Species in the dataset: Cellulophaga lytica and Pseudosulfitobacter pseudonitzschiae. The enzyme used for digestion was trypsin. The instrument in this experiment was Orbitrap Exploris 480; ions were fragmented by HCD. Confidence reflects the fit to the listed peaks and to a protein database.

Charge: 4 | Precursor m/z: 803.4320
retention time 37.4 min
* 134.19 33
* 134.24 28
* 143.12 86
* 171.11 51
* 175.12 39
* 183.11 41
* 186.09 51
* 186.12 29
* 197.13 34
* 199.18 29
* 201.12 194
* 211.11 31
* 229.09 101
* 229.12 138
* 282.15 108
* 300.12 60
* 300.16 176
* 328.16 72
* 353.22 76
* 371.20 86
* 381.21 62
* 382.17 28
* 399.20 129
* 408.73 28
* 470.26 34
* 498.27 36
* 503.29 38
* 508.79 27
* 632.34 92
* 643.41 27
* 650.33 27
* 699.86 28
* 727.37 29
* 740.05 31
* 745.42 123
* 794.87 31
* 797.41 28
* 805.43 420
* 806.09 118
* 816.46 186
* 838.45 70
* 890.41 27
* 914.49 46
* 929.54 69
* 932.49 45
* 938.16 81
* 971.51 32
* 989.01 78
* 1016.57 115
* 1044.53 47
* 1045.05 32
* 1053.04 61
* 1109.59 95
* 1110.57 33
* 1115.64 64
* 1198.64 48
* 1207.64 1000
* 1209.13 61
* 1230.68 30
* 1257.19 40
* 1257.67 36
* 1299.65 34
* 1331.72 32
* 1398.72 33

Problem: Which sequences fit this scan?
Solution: EVAVANNVPVIQSSDKDLTDVSIAIEEAKR
Estimated confidence: 0.99

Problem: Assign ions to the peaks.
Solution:
- y22++, 1207.64
- y22+++, 805.43
- a2, 201.12
- y7, 816.46
- b3, 300.16
- b2, 229.12
- int. VANN, 399.20
- y6, 745.42
- y9, 1016.57
- b3-H2O, 282.15
- int. NN, 229.09
- y20++, 1109.59
- y5, 632.34
- int. VA-CO, 143.12
- y26+++, 938.16
- y18++, 989.01
- int. NNV, 328.16
- y23+++, 838.45
- y8, 929.54
- y10, 1115.64
- b4-H2O, 381.21
- y19++, 1053.04
- int. AN, 186.09
- int. VA, 171.11
- y22-H2O++, 1198.64
- y19-NH3++, 1044.53
- y25+++, 914.49
- y23++, 1257.19
- y1, 175.12
- y4, 503.29
- int. VP, 197.13
- b5, 470.26
- y12, 1331.72
- b2-H2O, 211.11
- y20+++, 740.05
- y11, 1230.68
- b8, 797.41
- y7++, 408.73
- y9++, 508.79